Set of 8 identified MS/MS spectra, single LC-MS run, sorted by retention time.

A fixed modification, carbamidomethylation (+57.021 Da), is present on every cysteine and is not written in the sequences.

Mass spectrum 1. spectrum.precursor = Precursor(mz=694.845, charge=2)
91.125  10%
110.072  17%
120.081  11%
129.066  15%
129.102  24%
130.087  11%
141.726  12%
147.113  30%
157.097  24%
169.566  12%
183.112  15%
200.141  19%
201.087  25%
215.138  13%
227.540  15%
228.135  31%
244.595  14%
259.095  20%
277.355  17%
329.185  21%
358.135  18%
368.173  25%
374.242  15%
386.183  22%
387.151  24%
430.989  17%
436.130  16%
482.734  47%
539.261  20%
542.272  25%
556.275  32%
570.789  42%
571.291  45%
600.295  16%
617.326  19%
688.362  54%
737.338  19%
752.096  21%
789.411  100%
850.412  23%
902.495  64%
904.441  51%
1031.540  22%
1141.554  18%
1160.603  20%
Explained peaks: 110.07 -> imm(H), 120.08 -> imm(F), 129.10 -> y1-H2O, 130.09 -> y1-NH3, 147.11 -> y1, 368.17 -> b3-H2O, 386.18 -> b3, 482.73 -> b8^2+, 539.26 -> y4, 556.28 -> b9^2+, 570.79 -> y9^2+, 571.29 -> y9^2+ 13C, 737.34 -> b6, 789.41 -> y6, 850.41 -> b7, 904.44 -> y7
Likeliest peptide: FTHVDHINFMK
Probability: 0.99
Alternative assignments: none in contention
Share of listed intensity explained: 46%
Looks chimeric with: VGAEELTADQNLK (2+, m/z 694.36): 157.10 -> b2, 228.14 -> b3, 374.24 -> y3, 617.33 -> y5, 688.36 -> y6, 902.50 -> y8, 1031.54 -> y9

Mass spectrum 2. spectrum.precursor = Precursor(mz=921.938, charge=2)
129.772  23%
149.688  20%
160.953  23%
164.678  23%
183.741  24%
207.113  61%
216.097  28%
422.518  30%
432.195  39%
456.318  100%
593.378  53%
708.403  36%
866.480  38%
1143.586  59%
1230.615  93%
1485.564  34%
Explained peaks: 207.11 -> a2, 216.10 -> int TN, 432.20 -> b4-H2O, 456.32 -> y4, 593.38 -> y5, 708.40 -> y6, 866.48 -> y8, 1143.59 -> y11, 1230.62 -> y12
Likeliest peptide: SFTNYSGGYSADHPVIK
Probability: 0.90
Alternative assignments: none in contention
Share of listed intensity explained: 74%

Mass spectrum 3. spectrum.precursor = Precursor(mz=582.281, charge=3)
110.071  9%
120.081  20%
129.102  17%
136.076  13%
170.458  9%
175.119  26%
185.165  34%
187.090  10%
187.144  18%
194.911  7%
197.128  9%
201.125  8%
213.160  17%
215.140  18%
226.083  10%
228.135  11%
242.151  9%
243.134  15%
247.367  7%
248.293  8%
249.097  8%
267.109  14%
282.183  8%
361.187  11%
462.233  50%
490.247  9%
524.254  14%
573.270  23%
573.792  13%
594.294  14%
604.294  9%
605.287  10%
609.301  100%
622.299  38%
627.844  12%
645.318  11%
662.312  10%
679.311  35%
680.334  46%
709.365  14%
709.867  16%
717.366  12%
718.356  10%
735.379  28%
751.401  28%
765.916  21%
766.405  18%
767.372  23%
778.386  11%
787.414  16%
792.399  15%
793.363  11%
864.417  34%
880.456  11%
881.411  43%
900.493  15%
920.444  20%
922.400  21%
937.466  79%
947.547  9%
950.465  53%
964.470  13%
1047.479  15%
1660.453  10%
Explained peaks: 110.07 -> imm(H), 120.08 -> imm(F), 175.12 -> y1, 215.14 -> int LE-CO, 228.14 -> int NL, 242.15 -> int LQ, 243.13 -> int LE, 249.10 -> b2-H2O, 267.11 -> b2, 361.19 -> y3, 462.23 -> y4, 490.25 -> b4-H2O, 524.25 -> b9-H2O^2+, 604.29 -> b5-H2O, 609.30 -> y5, 622.30 -> b5, 680.33 -> y6, 717.37 -> b6-H2O, 718.36 -> b6-NH3, 735.38 -> b6, 767.37 -> y7, 864.42 -> b7, 881.41 -> y8, 1047.48 -> b9-H2O
Likeliest peptide: EHLQNLENSAFTADR
Probability: 0.99
Alternative assignments: none in contention
Share of listed intensity explained: 46%

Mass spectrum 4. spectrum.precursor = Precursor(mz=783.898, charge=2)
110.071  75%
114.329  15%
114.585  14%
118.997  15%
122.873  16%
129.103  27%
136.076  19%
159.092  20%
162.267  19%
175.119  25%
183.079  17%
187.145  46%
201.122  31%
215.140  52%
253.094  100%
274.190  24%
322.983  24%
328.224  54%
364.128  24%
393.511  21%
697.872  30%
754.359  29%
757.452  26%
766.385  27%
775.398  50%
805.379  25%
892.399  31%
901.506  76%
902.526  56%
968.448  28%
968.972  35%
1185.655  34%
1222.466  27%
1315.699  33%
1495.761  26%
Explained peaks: 110.07 -> imm(H), 175.12 -> y1, 253.09 -> b2, 274.19 -> y2, 364.13 -> b3-H2O, 757.45 -> y6, 775.40 -> prec-NH3^2+, 901.51 -> y8, 1185.66 -> y11
Likeliest peptide: HDEGNLGSLQLEVR
Probability: 0.90
Alternative assignments: none in contention
Share of listed intensity explained: 37%

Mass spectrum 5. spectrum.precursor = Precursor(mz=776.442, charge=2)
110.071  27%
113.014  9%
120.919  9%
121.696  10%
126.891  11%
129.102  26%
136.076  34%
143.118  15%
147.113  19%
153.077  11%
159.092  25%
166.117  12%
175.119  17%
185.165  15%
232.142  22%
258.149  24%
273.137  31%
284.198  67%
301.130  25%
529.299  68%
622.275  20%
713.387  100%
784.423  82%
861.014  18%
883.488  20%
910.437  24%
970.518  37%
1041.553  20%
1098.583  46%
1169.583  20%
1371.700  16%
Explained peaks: 129.10 -> y1-H2O, 143.12 -> a2, 147.11 -> y1, 284.20 -> b3, 529.30 -> y5, 713.39 -> y7, 784.42 -> y8, 883.49 -> y9, 970.52 -> y10, 1041.55 -> y11, 1098.58 -> y12
Likeliest peptide: GLLVAGASVAPSPAVDK
Probability: 0.99
Alternative assignments: none in contention
Share of listed intensity explained: 57%

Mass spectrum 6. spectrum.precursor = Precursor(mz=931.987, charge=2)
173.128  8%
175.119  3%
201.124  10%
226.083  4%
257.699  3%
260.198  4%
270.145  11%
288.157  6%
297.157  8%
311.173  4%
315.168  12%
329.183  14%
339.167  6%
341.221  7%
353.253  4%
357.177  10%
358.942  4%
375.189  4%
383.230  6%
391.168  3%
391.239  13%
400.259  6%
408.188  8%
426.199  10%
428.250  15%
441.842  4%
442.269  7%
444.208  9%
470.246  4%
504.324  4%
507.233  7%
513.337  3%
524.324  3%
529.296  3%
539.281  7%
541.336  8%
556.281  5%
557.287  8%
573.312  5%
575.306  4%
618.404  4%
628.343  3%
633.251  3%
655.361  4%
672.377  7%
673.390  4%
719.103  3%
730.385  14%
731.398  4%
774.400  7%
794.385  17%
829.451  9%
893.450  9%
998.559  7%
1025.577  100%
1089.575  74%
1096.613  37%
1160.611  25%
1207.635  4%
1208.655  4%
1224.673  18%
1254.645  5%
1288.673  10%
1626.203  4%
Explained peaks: 173.13 -> a2, 175.12 -> y1, 201.12 -> b2, 270.15 -> b3-H2O, 288.16 -> b3, 297.16 -> int QAP, 311.17 -> int SLQ-H2O, 329.18 -> int SLQ, 357.18 -> b4-H2O, 375.19 -> b4, 383.23 -> int PVVS, 444.21 -> b5-H2O, 507.23 -> y4, 575.31 -> b6, 730.39 -> y7-CH4SO, 774.40 -> b8, 794.39 -> y7, 829.45 -> y8-CH4SO, 893.45 -> y8, 1025.58 -> y10-CH4SO, 1089.58 -> y10, 1096.61 -> y11-CH4SO, 1160.61 -> y11, 1224.67 -> y12-CH4SO, 1288.67 -> y12
Likeliest peptide: SLSSSLQAPVVSTVGM[Oxidation]QR
Probability: 0.99
Alternative assignments: none in contention
Share of listed intensity explained: 66%

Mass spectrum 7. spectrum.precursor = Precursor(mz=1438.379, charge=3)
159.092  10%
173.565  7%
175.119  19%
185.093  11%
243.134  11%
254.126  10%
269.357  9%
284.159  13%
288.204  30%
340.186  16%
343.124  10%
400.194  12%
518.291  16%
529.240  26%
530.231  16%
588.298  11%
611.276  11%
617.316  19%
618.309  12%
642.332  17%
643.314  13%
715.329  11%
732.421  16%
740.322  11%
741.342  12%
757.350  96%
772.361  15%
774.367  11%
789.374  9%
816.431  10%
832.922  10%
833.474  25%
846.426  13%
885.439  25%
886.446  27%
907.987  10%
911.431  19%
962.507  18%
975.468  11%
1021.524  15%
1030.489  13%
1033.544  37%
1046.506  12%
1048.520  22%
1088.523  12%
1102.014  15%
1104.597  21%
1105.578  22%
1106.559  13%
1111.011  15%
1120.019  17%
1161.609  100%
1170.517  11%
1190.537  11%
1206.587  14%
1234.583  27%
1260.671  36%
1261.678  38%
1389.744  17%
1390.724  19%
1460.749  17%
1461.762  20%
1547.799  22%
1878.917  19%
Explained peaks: 159.09 -> imm(W), 175.12 -> y1, 243.13 -> int EL, 254.13 -> b2-NH3, 288.20 -> y2, 400.19 -> b3, 518.29 -> y4, 529.24 -> b4, 642.33 -> b5, 732.42 -> y6, 740.32 -> b6-NH3, 757.35 -> b6, 789.37 -> b12^2+, 816.43 -> y7-NH3, 833.47 -> y7, 885.44 -> b7, 886.45 -> b7 13C, 962.51 -> y8, 1030.49 -> b8-H2O, 1033.54 -> y9, 1048.52 -> b8, 1104.60 -> y10, 1111.01 -> b18-NH3^2+, 1161.61 -> y11, 1206.59 -> a9, 1234.58 -> b9, 1260.67 -> y12, 1261.68 -> y12 13C, 1389.74 -> y13, 1460.75 -> y14, 1461.76 -> y14 13C, 1547.80 -> y15
Likeliest peptide: NREELDKYWSQQIEESTTVVTTQSAEVGAAETTLTELR
Probability: 0.99
Alternative assignments: none in contention
Share of listed intensity explained: 65%

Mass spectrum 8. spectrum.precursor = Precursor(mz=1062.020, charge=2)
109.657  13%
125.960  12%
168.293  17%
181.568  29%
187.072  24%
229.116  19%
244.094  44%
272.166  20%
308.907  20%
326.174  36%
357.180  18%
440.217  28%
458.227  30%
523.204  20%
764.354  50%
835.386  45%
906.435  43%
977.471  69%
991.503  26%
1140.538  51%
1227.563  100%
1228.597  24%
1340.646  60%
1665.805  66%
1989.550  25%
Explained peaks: 187.07 -> b2, 244.09 -> b3, 326.17 -> int PDL, 357.18 -> b4, 440.22 -> b5-H2O, 458.23 -> b5, 523.20 -> y4, 764.35 -> y6, 835.39 -> y7, 906.44 -> y8, 977.47 -> y9, 1140.54 -> y10, 1227.56 -> y11, 1340.65 -> y12, 1665.81 -> y15
Likeliest peptide: DAGLTPDLLSYAAALQCMGR
Probability: 0.99
Alternative assignments: none in contention
Share of listed intensity explained: 77%

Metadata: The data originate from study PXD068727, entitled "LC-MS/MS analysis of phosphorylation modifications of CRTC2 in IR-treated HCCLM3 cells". The biological material was derived from Homo sapiens. Sample details: strain: HCCLM3; material: cells; treatment: ionizing irradiation; extract: CRTC2 pull-down, tryptic digest. Peptides were generated by digestion with trypsin. The mass spectrometer used was Orbitrap Eclipse, with HCD as the fragmentation method.